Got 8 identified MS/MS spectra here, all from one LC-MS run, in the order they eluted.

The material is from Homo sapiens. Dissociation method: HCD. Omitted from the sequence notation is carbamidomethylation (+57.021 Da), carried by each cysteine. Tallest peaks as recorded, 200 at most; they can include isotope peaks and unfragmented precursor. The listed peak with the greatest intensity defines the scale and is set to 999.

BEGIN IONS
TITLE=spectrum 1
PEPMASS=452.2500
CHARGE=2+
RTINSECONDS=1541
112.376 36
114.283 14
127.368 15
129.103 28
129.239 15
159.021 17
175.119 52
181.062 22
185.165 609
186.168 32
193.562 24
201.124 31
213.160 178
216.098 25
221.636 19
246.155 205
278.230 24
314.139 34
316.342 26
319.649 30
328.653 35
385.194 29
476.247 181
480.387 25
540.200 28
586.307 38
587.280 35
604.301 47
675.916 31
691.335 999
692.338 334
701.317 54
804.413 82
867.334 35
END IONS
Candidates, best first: {"VLSQTEAR": "near certain"}
Formula: C37H66N12O14
Theoretical neutral mass: 902.4821 Da
Matched intensity: 83%
Protein's organism: Homo sapiens
Explained peaks: y1 = 175.12 | a2 = 185.17 | a2 13C = 186.17 | int LS = 201.12 | b2 = 213.16 | int SQ = 216.10 | y2 = 246.16 | y4 = 476.25 | y5-NH3 = 587.28 | y5 = 604.30 | y6 = 691.34 | y6 13C = 692.34 | y7 = 804.41

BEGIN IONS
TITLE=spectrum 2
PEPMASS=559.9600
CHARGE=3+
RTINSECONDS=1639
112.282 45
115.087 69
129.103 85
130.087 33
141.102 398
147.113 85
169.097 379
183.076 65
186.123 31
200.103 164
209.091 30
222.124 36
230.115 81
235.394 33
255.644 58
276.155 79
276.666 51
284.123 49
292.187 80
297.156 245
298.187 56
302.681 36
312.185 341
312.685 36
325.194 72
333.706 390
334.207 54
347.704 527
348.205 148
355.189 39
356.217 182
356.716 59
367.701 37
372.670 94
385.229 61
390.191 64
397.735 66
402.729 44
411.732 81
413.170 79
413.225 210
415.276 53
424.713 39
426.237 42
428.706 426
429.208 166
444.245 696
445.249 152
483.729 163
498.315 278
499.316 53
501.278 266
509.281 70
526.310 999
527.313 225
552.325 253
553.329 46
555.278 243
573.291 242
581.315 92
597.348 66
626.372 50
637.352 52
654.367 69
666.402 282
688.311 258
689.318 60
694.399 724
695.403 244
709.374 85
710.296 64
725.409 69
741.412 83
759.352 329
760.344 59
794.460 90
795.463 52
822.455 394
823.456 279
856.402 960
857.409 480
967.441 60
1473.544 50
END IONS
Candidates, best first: {"[+42.0106]-RKAQPAQPADEPAEK": "very likely"}
Formula: C71H116N22O25
Theoretical neutral mass: 1676.8482 Da
Matched intensity: 76%
Protein's organism: Homo sapiens
Explained peaks: y1-H2O = 129.10 | y1-NH3 = 130.09 | int PA-CO = 141.10 | y1 = 147.11 | int PA = 169.10 | int AQ = 200.10 | y2 = 276.16 | int PAD = 284.12 | int AQP = 297.16 | b5 2+ = 312.19 | b5 2+ 13C = 312.69 | b6 2+ = 347.70 | b6 2+ 13C = 348.21 | b7-H2O 2+ = 402.73 | b7 2+ = 411.73 | int PADE = 413.17 | y4-H2O = 426.24 | y8 2+ = 428.71 | y8 2+ 13C = 429.21 | y4 = 444.25 | y4 13C = 445.25 | y9-H2O 2+ = 483.73 | a4 = 498.32 | a4 13C = 499.32 | b4-NH3 = 509.28 | b4 = 526.31 | b4 13C = 527.31 | y5-H2O = 555.28 | y5 = 573.29 | a6 = 666.40 | y6 = 688.31 | y6 13C = 689.32 | b6 = 694.40 | b6 13C = 695.40 | y7 = 759.35 | a7 = 794.46 | a7 13C = 795.46 | b7 = 822.46 | b7 13C = 823.46 | y8 = 856.40 | y8 13C = 857.41 | y9-NH3 = 967.44

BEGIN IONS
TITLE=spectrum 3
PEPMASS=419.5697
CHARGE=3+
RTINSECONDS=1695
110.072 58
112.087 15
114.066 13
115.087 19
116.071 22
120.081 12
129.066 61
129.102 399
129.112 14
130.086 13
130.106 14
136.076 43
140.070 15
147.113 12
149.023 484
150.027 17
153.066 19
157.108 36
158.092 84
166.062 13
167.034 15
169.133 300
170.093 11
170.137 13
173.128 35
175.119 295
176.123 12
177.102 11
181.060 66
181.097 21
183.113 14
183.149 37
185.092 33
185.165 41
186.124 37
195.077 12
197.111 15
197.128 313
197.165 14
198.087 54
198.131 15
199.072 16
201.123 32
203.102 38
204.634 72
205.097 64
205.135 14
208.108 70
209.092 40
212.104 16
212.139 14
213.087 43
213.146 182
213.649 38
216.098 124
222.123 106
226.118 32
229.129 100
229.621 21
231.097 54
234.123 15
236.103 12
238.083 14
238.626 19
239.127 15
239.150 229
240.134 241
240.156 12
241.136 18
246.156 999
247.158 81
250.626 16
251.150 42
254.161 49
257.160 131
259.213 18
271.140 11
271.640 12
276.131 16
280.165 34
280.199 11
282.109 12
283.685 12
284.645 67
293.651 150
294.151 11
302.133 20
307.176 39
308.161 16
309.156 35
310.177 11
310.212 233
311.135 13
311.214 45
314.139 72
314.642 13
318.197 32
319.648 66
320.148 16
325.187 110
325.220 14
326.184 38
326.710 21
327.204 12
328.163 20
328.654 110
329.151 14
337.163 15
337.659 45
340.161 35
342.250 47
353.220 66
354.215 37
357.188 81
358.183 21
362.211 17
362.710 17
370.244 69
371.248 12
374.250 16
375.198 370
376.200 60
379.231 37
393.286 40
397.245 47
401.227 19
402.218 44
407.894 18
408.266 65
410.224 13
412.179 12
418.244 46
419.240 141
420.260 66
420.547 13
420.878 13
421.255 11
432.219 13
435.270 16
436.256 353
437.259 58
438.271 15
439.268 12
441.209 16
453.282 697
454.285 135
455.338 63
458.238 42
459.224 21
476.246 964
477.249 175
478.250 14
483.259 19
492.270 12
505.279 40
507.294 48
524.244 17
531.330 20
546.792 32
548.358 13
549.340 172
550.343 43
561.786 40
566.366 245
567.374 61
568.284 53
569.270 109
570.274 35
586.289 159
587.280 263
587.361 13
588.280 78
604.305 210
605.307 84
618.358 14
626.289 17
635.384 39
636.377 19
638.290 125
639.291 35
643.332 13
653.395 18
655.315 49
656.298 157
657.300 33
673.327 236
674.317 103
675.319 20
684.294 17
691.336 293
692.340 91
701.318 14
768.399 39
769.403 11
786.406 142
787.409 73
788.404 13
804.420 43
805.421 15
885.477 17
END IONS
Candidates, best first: {"KQPVLSQTEAR": "near certain"}
Formula: C53H93N17O18
Theoretical neutral mass: 1255.6884 Da
Matched intensity: 65%
Protein's organism: Homo sapiens
Explained peaks: immonium R-NH3 = 112.09 | immonium R = 129.11 | y1-H2O = 157.11 | y1-NH3 = 158.09 | int PV-CO = 169.13 | int PV-CO 13C = 170.14 | int LS-CO = 173.13 | y1 = 175.12 | y1 13C = 176.12 | int LS-H2O = 183.11 | int PV = 197.13 | int SQ-H2O = 198.09 | int PV 13C = 198.13 | int LS = 201.12 | int TE-CO = 203.10 | int TE-H2O = 213.09 | int SQ = 216.10 | int QP = 226.12 | y2-NH3 = 229.13 | y4-H2O 2+ = 229.62 | int TE = 231.10 | y4 2+ = 238.63 | b2-H2O = 239.15 | b2-NH3 = 240.13 | b2-H2O 13C = 240.16 | b2-NH3 13C = 241.14 | y2 = 246.16 | y2 13C = 247.16 | b2 = 257.16 | b5 2+ = 283.69 | y5-H2O 2+ = 293.65 | y5-H2O 2+ 13C = 294.15 | int TEA = 302.13 | int PVL = 310.21 | int PVL 13C = 311.21 | b6-H2O 2+ = 318.20 | int QPV = 325.19 | b6 2+ = 327.20 | y6-H2O 2+ = 337.16 | y6-NH3 2+ = 337.66 | b3 = 354.22 | y3-H2O = 357.19 | y3 = 375.20 | y3 13C = 376.20 | int PVLS = 397.25 | b4-H2O = 435.27 | b4-NH3 = 436.26 | b4-NH3 13C = 437.26 | int QPVL = 438.27 | b4 = 453.28 | b4 13C = 454.29 | y4-H2O = 458.24 | y4-NH3 = 459.22 | y4 = 476.25 | y4 13C = 477.25 | y4 13C2 = 478.25 | b5-H2O = 548.36 | b5-NH3 = 549.34 | b5-NH3 13C = 550.34 | b5 = 566.37 | b5 13C = 567.37 | y5-H2O = 586.29 | y5-NH3 = 587.28 | y5-NH3 13C = 588.28 | y5 = 604.31 | y5 13C = 605.31 | b6-H2O = 635.38 | b6-NH3 = 636.38 | b6 = 653.40 | y6-H2O = 673.33 | y6 = 691.34 | y6 13C = 692.34 | y7-H2O = 786.41 | y7-H2O 13C = 787.41 | y7 = 804.42 | y7 13C = 805.42 | y8-H2O = 885.48

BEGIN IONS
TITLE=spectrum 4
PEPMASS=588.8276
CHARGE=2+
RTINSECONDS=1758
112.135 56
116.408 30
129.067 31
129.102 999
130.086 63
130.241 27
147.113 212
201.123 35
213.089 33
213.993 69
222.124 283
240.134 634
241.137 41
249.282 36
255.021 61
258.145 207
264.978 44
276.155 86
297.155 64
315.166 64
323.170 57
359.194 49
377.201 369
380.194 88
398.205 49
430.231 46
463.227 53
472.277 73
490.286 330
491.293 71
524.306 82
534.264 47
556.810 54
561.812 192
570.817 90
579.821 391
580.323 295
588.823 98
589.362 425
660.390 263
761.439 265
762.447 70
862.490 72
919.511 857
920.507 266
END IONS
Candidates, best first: {"EKGTTAVLTEK": "near certain"}
Formula: C50H89N13O19
Theoretical neutral mass: 1175.6398 Da
Matched intensity: 77%
Protein's organism: Homo sapiens
Explained peaks: y1-H2O = 129.10 | y1-NH3 = 130.09 | y1 = 147.11 | b2-H2O = 240.13 | b2-H2O 13C = 241.14 | b2 = 258.15 | y2 = 276.16 | b3-H2O = 297.16 | b3 = 315.17 | y3-H2O = 359.19 | y3 = 377.20 | b4-H2O = 398.21 | y4-H2O = 472.28 | y4 = 490.29 | y4 13C = 491.29 | y10 2+ = 524.31 | precursor-H2O 2+ = 579.82 | precursor-H2O 2+ 13C = 580.32 | precursor 2+ = 588.82 | y6 = 660.39 | y7 = 761.44 | y7 13C = 762.45 | y8 = 862.49 | y9 = 919.51 | y9 13C = 920.51

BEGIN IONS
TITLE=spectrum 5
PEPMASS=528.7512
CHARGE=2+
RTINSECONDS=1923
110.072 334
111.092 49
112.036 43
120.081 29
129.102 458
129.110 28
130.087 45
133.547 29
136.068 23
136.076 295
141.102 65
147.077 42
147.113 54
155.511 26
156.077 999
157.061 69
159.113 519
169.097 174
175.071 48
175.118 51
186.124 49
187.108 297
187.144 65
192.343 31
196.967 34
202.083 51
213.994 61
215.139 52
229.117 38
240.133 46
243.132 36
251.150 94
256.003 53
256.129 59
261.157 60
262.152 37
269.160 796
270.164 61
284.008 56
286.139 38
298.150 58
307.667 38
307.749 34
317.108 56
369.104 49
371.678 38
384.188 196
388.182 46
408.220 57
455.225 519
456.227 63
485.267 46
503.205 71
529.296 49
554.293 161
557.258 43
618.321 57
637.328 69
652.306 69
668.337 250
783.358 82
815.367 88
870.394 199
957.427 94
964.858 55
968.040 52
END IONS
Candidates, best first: {"VSSDNVADLH": "near certain"}
Formula: C43H69N13O18
Theoretical neutral mass: 1055.4884 Da
Matched intensity: 66%
Protein's organism: Homo sapiens
Explained peaks: immonium H = 110.07 | int SS-CO = 147.08 | y1 = 156.08 | int SS-H2O = 157.06 | a2 = 159.11 | b2-H2O = 169.10 | int SS = 175.07 | b2 = 187.11 | int DL = 229.12 | y2-H2O = 251.15 | b3-H2O = 256.13 | y2 = 269.16 | y2 13C = 270.16 | int VAD = 286.14 | int SDN = 317.11 | y3 = 384.19 | y4 = 455.23 | y4 13C = 456.23 | b5 = 503.21 | y5 = 554.29 | y6 = 668.34 | y7 = 783.36 | y8 = 870.39 | y9 = 957.43

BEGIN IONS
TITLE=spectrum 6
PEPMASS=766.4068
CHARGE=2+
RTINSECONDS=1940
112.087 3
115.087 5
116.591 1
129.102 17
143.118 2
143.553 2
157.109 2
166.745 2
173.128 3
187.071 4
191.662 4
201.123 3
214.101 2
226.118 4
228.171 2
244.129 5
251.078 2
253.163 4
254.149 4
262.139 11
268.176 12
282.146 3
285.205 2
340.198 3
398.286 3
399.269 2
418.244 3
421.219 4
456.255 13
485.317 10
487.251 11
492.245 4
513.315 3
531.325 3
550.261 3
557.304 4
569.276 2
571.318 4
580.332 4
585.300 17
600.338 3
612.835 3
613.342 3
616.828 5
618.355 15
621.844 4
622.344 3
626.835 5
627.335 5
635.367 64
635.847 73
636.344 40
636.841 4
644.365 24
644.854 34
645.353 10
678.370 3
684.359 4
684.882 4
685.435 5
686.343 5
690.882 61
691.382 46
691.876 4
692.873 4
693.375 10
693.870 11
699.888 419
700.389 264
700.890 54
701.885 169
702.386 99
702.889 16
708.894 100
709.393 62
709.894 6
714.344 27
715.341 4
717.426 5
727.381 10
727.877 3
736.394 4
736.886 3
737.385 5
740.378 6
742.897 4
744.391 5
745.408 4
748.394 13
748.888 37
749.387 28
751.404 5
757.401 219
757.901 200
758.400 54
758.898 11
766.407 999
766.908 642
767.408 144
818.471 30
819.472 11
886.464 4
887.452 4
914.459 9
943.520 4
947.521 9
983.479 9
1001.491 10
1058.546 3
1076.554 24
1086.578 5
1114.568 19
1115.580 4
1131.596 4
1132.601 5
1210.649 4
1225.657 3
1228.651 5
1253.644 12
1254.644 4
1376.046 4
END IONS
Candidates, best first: {"EGIREETVSLRKD": "near certain"}
Formula: C63H110N20O24
Theoretical neutral mass: 1530.8002 Da
Matched intensity: 86%
Protein's organism: Homo sapiens
Explained peaks: immonium R-NH3 = 112.09 | int TV-CO = 173.13 | b2 = 187.07 | int TV = 201.12 | y2-H2O = 244.13 | y2 = 262.14 | b3-H2O = 282.15 | int RK = 285.21 | int LRK = 398.29 | y3 = 418.24 | b4 = 456.26 | int SLRK = 485.32 | b9-H2O 2+ = 492.25 | y4-H2O = 513.32 | y4 = 531.33 | a5 = 557.30 | b5 = 585.30 | y5-H2O = 600.34 | y10 2+ = 616.83 | y5 = 618.36 | b11-H2O 2+ = 626.84 | b11-NH3 2+ = 627.34 | b11 2+ = 635.85 | b11 2+ 13C = 636.34 | b11 2+ 13C2 = 636.84 | a6 = 686.34 | b12-H2O 2+ = 690.88 | b12-H2O 2+ 13C = 691.38 | y12-NH3 2+ = 693.38 | b12 2+ = 699.89 | b12 2+ 13C = 700.39 | b12 2+ 13C2 = 700.89 | y12 2+ = 701.89 | y12 2+ 13C = 702.39 | y12 2+ 13C2 = 702.89 | b6 = 714.34 | b6 13C = 715.34 | y6 = 717.43 | precursor-H2O 2+ = 757.40 | precursor-H2O 2+ 13C = 757.90 | precursor-H2O 2+ 13C2 = 758.40 | precursor-H2O 2+ 13C3 = 758.90 | precursor 2+ = 766.41 | precursor 2+ 13C = 766.91 | precursor 2+ 13C2 = 767.41 | y7 = 818.47 | y7 13C = 819.47 | a8 = 886.46 | b8 = 914.46 | y8 = 947.52 | b9-H2O = 983.48 | b9 = 1001.49 | y9-H2O = 1058.55 | y9 = 1076.55 | a10 = 1086.58 | b10 = 1114.57 | b10 13C = 1115.58 | b11-NH3 = 1253.64 | b11-NH3 13C = 1254.64

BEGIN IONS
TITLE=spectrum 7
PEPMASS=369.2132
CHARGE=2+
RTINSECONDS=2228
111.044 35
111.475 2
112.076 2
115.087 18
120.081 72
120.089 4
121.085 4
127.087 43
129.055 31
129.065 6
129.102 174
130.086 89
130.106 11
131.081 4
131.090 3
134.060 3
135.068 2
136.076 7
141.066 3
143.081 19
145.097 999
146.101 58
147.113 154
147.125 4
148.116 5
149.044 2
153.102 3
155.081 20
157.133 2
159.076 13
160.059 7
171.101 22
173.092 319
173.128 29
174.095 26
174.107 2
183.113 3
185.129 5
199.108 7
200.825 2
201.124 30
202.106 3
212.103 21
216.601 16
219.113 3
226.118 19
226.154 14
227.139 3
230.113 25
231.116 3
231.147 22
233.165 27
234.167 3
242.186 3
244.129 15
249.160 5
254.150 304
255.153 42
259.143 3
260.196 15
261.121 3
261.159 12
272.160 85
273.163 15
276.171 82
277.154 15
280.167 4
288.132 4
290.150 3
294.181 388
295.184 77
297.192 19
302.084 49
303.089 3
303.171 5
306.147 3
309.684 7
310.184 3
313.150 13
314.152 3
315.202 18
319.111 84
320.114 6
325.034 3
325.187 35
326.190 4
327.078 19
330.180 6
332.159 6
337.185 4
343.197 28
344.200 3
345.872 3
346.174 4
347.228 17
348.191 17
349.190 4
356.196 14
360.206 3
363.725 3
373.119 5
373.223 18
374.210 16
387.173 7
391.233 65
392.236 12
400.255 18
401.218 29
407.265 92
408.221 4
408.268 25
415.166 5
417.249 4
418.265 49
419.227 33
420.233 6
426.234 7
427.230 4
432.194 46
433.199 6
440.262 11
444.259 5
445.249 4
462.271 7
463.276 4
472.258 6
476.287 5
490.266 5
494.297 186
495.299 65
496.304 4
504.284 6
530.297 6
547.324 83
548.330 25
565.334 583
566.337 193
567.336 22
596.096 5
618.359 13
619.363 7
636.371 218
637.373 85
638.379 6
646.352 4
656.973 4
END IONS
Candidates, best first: {"TAASLFK": "near certain"}
Formula: C34H56N8O10
Theoretical neutral mass: 736.4119 Da
Matched intensity: 84%
Protein's organism: Homo sapiens
Explained peaks: int AA-CO = 115.09 | immonium F = 120.08 | immonium F 13C = 121.09 | y1-H2O = 129.10 | y1-NH3 = 130.09 | y1-H2O 13C = 130.11 | int AS-CO = 131.08 | y1-NH3 13C = 131.09 | int AS-H2O = 141.07 | int AA = 143.08 | a2 = 145.10 | a2 13C = 146.10 | y1 = 147.11 | y1 13C = 148.12 | b2-H2O = 155.08 | int AS = 159.08 | b2 = 173.09 | int SL-CO = 173.13 | b2 13C = 174.10 | int SL-H2O = 183.11 | int SL = 201.12 | int AAS-H2O = 212.10 | b3-H2O = 226.12 | int AAS = 230.11 | int AAS 13C = 231.12 | int LF-CO = 233.17 | int LF-CO 13C = 234.17 | b3 = 244.13 | int ASL-H2O = 254.15 | int ASL-H2O 13C = 255.15 | int LF = 261.16 | int ASL = 272.16 | int ASL 13C = 273.16 | y2-H2O = 276.17 | y2-NH3 = 277.15 | y2 = 294.18 | y2 13C = 295.18 | y6-H2O 2+ = 309.68 | y6-H2O 2+ 13C = 310.18 | b4-H2O = 313.15 | b4-H2O 13C = 314.15 | int SLF-H2O = 330.18 | int AASL = 343.20 | int AASL 13C = 344.20 | int SLF = 348.19 | precursor-H2O 2+ = 360.21 | y3 = 407.27 | y3 13C = 408.27 | int ASLF = 419.23 | int ASLF 13C = 420.23 | b5-H2O = 426.23 | y4-H2O = 476.29 | y4 = 494.30 | y4 13C = 495.30 | y4 13C2 = 496.30 | y5-H2O = 547.32 | y5-H2O 13C = 548.33 | y5 = 565.33 | y5 13C = 566.34 | y5 13C2 = 567.34 | y6-H2O = 618.36 | y6-H2O 13C = 619.36 | y6 = 636.37 | y6 13C = 637.37 | y6 13C2 = 638.38

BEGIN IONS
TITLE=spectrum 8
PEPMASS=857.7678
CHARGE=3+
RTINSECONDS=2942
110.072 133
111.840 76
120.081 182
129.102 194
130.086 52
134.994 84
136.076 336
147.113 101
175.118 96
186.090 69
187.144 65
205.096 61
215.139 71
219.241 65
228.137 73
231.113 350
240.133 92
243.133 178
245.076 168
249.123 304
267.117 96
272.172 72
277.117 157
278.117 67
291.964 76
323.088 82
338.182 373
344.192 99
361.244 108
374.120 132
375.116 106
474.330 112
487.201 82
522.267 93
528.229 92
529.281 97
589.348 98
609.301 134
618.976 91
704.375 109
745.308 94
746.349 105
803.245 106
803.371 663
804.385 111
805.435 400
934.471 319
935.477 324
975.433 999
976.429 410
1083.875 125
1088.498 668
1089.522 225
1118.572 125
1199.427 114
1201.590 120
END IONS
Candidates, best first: {"KQVLGQMVIDEELLGDGHSYSPR": "very likely"}
Formula: C111H179N31O37S
Theoretical neutral mass: 2570.2799 Da
Matched intensity: 42%
Protein's organism: Homo sapiens
Explained peaks: immonium H = 110.07 | immonium Y = 136.08 | y1 = 175.12 | b2-NH3 = 240.13 | y2 = 272.17 | int DEE = 374.12 | int IDEE = 487.20 | y4 = 522.27 | y5 = 609.30 | y6 = 746.35 | y7 = 803.37 | y9 = 975.43 | y9 13C = 976.43 | y10 = 1088.50 | y11 = 1201.59